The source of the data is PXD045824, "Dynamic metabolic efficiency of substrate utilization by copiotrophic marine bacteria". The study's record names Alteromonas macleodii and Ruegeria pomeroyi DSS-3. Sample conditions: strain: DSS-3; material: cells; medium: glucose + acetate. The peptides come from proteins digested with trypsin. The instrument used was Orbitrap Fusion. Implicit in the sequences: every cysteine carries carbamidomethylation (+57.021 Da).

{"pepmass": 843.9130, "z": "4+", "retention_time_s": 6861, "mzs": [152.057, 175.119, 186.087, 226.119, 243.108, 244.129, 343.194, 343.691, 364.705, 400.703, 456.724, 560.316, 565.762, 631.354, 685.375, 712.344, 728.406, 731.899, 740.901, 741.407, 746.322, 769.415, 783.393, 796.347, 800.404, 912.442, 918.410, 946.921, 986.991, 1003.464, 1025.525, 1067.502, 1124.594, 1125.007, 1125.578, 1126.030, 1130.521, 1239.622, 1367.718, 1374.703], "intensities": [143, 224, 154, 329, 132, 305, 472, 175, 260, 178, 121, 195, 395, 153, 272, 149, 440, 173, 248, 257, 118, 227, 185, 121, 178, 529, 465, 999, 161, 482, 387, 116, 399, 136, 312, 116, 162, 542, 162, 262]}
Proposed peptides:
1. GERPTLEEIVDKIGPFTSASDGTGDDAGPERR: high, 90%
Modified residues: none; Chemical formula: C141H226N42O54; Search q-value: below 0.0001; Protein: Homocysteine S-methyltransferase family protein (SPO1884, Q5LS84); Observed mass: 3371.623 Da; Order not shown by the fragments: G1-E7, P15-F16, T17-D21, G22-D25, A27-R31
Peaks accounted for:
946.921: y19 2+
1239.622: b11
912.442: b8
1003.464: y20 2+
343.194: y6 2+
918.410: y18 2+
1124.594: b10
565.762: y11 2+
1025.525: b9
226.119: int AGP
244.129: int DK
685.375: y6
741.407: b13 2+ isotope
740.901: b13 2+
769.415: b14 2+
175.119: y1
783.393: b7
800.404: y7
400.703: y7 2+
731.899: b13-H2O 2+
1130.521: y11
1367.718: b12
796.347: y16 2+
456.724: b8 2+
1067.502: y21 2+